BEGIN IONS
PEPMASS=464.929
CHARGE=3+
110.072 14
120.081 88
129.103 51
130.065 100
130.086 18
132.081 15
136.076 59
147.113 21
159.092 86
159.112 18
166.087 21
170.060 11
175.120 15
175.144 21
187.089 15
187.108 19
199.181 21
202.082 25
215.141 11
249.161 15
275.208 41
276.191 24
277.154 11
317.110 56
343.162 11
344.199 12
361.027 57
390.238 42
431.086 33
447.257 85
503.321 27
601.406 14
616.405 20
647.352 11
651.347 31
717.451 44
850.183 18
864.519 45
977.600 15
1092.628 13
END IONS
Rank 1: VSNDLFTILDKK, firm
Calculated mass: 1391.7660 Da
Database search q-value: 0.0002
Protein match: Kinesin-like protein (Tb08.26A17.630, Q57XC6)
Residues: 222-233
Precursor neutral mass: 1391.765 Da
Residues the ladder does not order: none
Annotation:
ion	m/z
F immonium	120.081
y1-H2O+	129.103
y1-NH3+	130.086
y1+	147.113
a2+	159.112
b2+	187.108
y2+	275.208
internal-SND	317.110
internal-NDL	343.162
y3+	390.238
y4+	503.321
y5+	616.405
y11++	647.352
y6+	717.451
y7+	864.519
y8+	977.600
y9+	1092.628

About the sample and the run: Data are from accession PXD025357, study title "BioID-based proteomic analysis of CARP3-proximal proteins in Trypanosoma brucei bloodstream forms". The sample under study is from Trypanosoma brucei. The sample: material: cells; time: bloodstream form. Protease used: trypsin. The instrument used was Q Exactive. Fragment peaks have been charge-reduced to 1+ wherever their charge could be determined.